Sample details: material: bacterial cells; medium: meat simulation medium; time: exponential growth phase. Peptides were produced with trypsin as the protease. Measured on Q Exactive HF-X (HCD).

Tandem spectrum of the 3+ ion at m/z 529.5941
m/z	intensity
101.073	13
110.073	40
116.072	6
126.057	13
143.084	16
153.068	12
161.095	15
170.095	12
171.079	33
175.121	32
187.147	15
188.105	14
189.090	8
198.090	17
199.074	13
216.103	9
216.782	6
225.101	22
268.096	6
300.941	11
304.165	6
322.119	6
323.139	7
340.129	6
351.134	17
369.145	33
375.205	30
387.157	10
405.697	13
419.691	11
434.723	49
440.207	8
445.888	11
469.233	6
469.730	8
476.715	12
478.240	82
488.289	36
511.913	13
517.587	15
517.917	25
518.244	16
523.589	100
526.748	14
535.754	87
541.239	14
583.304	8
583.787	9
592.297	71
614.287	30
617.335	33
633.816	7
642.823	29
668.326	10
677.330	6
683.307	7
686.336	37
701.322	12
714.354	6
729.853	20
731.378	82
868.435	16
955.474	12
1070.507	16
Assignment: QSSTLDSHNELAER
Confidence: 0.99
Alternatives: none
Modifications: none; Backbone bonds with an ion: 13 of 13; From protein: Large ribosomal subunit assembly factor BipA (typA, A0A2R8A0V0); Protein's organism: Carnobacterium divergens; Residues the ladder does not order: none
Fragment annotation: a1 at 101.073 | immonium H at 110.073 | internal ST-CO at 161.095 | internal ST-H2O at 171.079 | y1 at 175.121 | y3²⁺ at 188.105 | internal ST at 189.090 | b2-H2O at 198.090 | b2-NH3 at 199.074 | b2 at 216.103 | internal SH at 225.101 | y2 at 304.165 | internal DSH-H2O at 322.119 | internal DSH at 340.129 | y3 at 375.205 | b4-NH3 at 387.157 | b8-H2O²⁺ at 419.691 | y7²⁺ at 434.723 | y8-H2O²⁺ at 469.233 | y8-NH3²⁺ at 469.730 | b9-H2O²⁺ at 476.715 | y8²⁺ at 478.240 | y4 at 488.289 | precursor-H2O³⁺ at 523.589 | y9-H2O²⁺ at 526.748 | y9²⁺ at 535.754 | b10-H2O²⁺ at 541.239 | y10-NH3²⁺ at 583.787 | y10²⁺ at 592.297 | b6-H2O at 614.287 | y5 at 617.335 | y11-H2O²⁺ at 633.816 | y11²⁺ at 642.823 | y12-H2O²⁺ at 677.330 | y12²⁺ at 686.336 | b7-H2O at 701.322 | y6-NH3 at 714.354 | y13²⁺ at 729.853 | y6 at 731.378 | y7 at 868.435 | y8 at 955.474 | y9 at 1070.507